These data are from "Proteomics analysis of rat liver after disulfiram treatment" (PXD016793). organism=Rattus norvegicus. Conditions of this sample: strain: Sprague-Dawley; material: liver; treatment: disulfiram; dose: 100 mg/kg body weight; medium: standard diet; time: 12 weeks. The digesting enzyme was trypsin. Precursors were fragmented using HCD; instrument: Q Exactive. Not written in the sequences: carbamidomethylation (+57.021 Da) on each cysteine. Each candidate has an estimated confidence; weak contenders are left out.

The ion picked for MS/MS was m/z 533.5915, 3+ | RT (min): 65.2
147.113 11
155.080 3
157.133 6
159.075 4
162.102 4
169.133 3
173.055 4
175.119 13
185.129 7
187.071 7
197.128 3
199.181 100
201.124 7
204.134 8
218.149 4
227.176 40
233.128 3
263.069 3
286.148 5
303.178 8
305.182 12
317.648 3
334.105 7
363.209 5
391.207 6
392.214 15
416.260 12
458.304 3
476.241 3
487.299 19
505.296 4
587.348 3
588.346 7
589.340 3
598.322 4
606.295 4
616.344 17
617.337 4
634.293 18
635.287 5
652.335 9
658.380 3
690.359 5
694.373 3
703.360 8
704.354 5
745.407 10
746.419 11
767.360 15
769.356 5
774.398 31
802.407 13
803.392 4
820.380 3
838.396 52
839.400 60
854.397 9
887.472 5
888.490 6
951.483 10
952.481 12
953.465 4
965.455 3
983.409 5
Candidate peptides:
* (+26.02)-IGGHGGEYGEEALQR: fairly high, 85%
* something unlisted: very low, 15%
PTMs: an acetaldehyde adduct on the N-terminus | Calculated monoisotopic mass: 1597.7485 Da | Share of listed intensity explained: 20% | Neutral mass: 1597.753 Da | Order not fixed by the main ion series: I1-G2, G3-H4, G5-E7, G9-E10
Assigned peaks:
147.113 11 none
155.080 3 none
157.133 6 none
159.075 4 none
162.102 4 none
169.133 3 a2
173.055 4 none
175.119 13 y1
185.129 7 none
187.071 7 none
197.128 3 b2
199.181 100 none
201.124 7 none
204.134 8 none
218.149 4 none
227.176 40 none
233.128 3 none
263.069 3 none
286.148 5 y2-NH3
303.178 8 y2
305.182 12 none
317.648 3 b7²⁺
334.105 7 none
363.209 5 none
391.207 6 b4
392.214 15 none
416.260 12 y3
458.304 3 none
476.241 3 none
487.299 19 y4
505.296 4 none
587.348 3 none
588.346 7 none
589.340 3 none
598.322 4 y5-H2O
606.295 4 a7
616.344 17 y5
617.337 4 none
634.293 18 b7
635.287 5 none
652.335 9 none
658.380 3 none
690.359 5 none
694.373 3 none
703.360 8 none
704.354 5 none
745.407 10 none
746.419 11 none
767.360 15 none
769.356 5 none
774.398 31 none
802.407 13 y7
803.392 4 none
820.380 3 none
838.396 52 none
839.400 60 none
854.397 9 none
887.472 5 none
888.490 6 none
951.483 10 none
952.481 12 none
953.465 4 none
965.455 3 y8
983.409 5 b10